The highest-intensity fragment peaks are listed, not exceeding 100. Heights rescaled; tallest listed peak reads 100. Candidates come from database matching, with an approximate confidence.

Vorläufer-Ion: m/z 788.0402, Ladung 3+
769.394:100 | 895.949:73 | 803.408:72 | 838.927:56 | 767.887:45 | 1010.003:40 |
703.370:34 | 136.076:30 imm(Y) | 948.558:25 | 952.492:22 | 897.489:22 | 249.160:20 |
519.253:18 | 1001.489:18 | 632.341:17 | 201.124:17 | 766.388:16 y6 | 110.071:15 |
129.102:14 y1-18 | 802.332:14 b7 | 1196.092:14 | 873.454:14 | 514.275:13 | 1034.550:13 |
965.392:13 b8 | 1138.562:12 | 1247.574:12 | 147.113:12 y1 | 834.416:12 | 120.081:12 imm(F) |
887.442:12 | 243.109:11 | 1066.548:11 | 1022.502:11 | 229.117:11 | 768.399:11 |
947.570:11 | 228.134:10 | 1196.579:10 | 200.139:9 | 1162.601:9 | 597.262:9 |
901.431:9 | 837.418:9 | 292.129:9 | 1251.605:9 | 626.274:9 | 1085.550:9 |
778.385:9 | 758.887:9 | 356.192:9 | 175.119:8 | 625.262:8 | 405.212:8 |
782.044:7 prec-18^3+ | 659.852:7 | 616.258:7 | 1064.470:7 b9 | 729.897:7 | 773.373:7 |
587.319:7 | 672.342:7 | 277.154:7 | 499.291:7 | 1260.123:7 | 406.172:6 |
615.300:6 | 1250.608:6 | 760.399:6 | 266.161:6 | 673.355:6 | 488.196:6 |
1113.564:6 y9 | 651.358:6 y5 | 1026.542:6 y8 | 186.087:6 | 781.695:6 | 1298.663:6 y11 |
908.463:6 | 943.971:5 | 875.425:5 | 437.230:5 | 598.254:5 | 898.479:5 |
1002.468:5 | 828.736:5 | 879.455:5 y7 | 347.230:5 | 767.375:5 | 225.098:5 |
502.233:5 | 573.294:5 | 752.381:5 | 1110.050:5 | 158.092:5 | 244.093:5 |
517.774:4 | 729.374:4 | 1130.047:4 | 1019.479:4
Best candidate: RGEENTDYVNASFIDGYRQK (probable)
Elemental formula: C101H152N30O36 | Error: +0.1 ppm | Explained intensity: 12% | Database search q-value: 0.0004 | Order not shown by the fragments: R1-D7, N10-A11, G16-Q19
Another precursor seems to contribute: IYQNIQDGSLDLNAAESGVQHKPSAPQGGR [z=4] - 175.119 y1 | 277.154 b2 | 405.212 b3 | 514.275 y5 | 519.253 b4 | 632.341 b5 | 672.342 y7 | 760.399 b6 | 769.394 y8 | 875.425 b7 | 897.489 y9 | 1019.479 b9 | 1034.550 y10 | 1162.601 y11

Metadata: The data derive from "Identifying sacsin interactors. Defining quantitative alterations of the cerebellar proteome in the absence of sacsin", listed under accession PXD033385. Species in the dataset: Homo sapiens and Mus musculus. The sample: strain: C57BL/6; material: cerebellum; genotype: wild type; extract: whole tissue lysate (8 M urea); method: Orbitrap Exploris 480. The proteins underwent trypsin digestion. Frag. method: HCD.